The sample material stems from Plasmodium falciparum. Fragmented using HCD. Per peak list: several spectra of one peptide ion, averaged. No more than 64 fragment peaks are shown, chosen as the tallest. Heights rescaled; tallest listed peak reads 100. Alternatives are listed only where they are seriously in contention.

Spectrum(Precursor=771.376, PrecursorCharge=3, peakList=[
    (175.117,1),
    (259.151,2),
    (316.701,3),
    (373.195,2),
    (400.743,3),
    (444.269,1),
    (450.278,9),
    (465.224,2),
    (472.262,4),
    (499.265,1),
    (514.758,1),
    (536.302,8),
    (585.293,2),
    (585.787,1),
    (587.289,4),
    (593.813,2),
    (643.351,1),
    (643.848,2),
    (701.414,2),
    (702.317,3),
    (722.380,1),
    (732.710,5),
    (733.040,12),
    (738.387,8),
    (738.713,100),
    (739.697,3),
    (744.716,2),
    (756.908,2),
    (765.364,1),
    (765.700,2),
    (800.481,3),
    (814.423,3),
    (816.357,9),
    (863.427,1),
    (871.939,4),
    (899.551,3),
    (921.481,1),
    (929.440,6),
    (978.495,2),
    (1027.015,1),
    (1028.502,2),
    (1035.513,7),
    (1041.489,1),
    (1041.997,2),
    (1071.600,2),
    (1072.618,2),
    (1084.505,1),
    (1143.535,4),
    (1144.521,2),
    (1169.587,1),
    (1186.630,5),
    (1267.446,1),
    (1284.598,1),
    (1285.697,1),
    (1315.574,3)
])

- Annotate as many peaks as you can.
  - y1 +R, 175.117
- y4++ +QGK[+144.1021], 316.701
- y7++ +VVS[+79.9663], 499.265
- y9 +GD, 1169.587
- y9++, 585.293
- y10 +D, 1284.598
- y14++, 863.427
- b1 +[+144.1021]-N, 259.151
- b2 +N, 373.195
- b3 +V, 472.262
- b4 +D, 587.289
- b5 +D, 702.317
- b6 +N, 816.357
- b7 +L, 929.440
- b8 +V, 1028.502
- b9 +D, 1143.535
- b11 +GD, 1315.574
- y5-H3PO4, 701.414
- y6-H3PO4, 800.481
- y6-H3PO4++, 400.743
- y7-H3PO4, 899.551
- y7-H3PO4++, 450.278
- y9-H3PO4, 1071.600
- y9-H3PO4++, 536.302
- y10-H3PO4, 1186.630
- y10-H3PO4++, 593.813
- y11-H3PO4, 1285.697
- y11-H3PO4++, 643.351
- y13-H3PO4++, 756.908
- y14-H3PO4++, 814.423
- y15-H3PO4++, 871.939
- y16-H3PO4++, 921.481
- y17-H3PO4++, 978.495
- a3, 444.269
- precursor-H3PO4+++, 738.713
- precursor-H2O+++, 765.364
- precursor-NH3+++, 765.700
- y9++ M+1, 585.787
- y11-H3PO4++ M+1, 643.848
- y9-H3PO4 M+1, 1072.618
- b9 M+1, 1144.521

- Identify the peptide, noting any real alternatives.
  1. [+144.1021]-NNVDDNLVDGDVVS[+79.9663]QGK[+144.1021]R [high]

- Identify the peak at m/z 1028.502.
  Assignment for m/z 1028.502: b8, i.e. the first 8 residues (NNVDDNLV), charge 1+.

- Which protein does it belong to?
  Phosphatidylinositol 4-phosphate 5-kinase (PIP5K, Q8I239), residues 539 to 556.